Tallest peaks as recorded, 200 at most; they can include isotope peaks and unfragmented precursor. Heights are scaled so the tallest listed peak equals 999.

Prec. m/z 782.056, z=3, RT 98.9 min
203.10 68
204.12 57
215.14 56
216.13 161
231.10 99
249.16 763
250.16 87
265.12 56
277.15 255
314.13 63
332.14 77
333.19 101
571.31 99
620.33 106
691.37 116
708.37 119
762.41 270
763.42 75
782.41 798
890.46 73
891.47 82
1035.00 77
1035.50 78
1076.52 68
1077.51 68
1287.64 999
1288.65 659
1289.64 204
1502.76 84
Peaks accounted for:
ion	m/z
y3	333.19
y6	620.33
y7	691.37
y8	762.41
y9	890.46
y12	1287.64
y13(2+)	708.37
y14	1502.76
b2	277.15
b20-H2O(2+)	1076.52
a2	249.16
internal-TE-CO	203.10
internal-IT	215.14
internal-SK	216.13
internal-TE	231.10
internal-TY	265.12
internal-TET-H2O	314.13
internal-TET	332.14
a2 M+1	250.16
y8 M+1	763.42
y9 M+1	891.47
y12 M+1	1288.65
y12 M+2	1289.64
Putative peptide: YITETYASKPNWQAASSIASR
Chance of being right: 0.90
Explained intensity: 80%; Cleavages seen: 9 of 20; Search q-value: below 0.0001; From protein: Superkiller protein 3 (SKI3, P17883); Location: 667-687

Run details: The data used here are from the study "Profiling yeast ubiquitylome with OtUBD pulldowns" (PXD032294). Organism(s): Saccharomyces cerevisiae. Conditions of this sample: material: whole cell lysate, affinity pulldown eluate; medium: YPD; time: mid-exponential phase. Enzymatic digestion was performed using trypsin. The mass spectrometer was Q Exactive.